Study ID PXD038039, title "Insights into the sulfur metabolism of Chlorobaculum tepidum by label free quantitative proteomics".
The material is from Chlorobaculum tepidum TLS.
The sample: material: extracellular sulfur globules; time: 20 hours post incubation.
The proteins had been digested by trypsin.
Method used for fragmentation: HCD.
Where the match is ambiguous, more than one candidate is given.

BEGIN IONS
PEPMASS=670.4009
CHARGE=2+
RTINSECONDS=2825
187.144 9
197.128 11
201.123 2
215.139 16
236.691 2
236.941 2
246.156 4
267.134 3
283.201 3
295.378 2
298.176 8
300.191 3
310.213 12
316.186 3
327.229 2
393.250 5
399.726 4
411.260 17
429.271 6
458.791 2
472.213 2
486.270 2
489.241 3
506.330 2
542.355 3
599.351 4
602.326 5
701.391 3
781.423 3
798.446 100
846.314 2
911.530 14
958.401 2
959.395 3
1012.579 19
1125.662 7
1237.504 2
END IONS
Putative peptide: LTLTLPVINEAR
Reliability: 99%
Modifications: none; Explained intensity: 85%; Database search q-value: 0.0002; Source protein: 6-phosphogluconolactonase (pgl, Q8KBB8); Species: Chlorobaculum tepidum; Precursor neutral mass: 1338.787 Da
Peak assignments:
y_2+	246.156
y_4+	489.241
y_5+	602.326
y_6+	701.391
y_7+	798.446
y_7++	399.726
y_8+	911.530
y_9+	1012.579
y_10+	1125.662
b_2+	215.139
b_4+	429.271
b_5+	542.355
y_4-NH3+	472.213
y_7-NH3+	781.423
b_2-H2O+	197.128
b_3-H2O+	310.213
b_4-H2O+	411.260
a_2+	187.144
int. TLT-H2O	298.176
int. TLT	316.186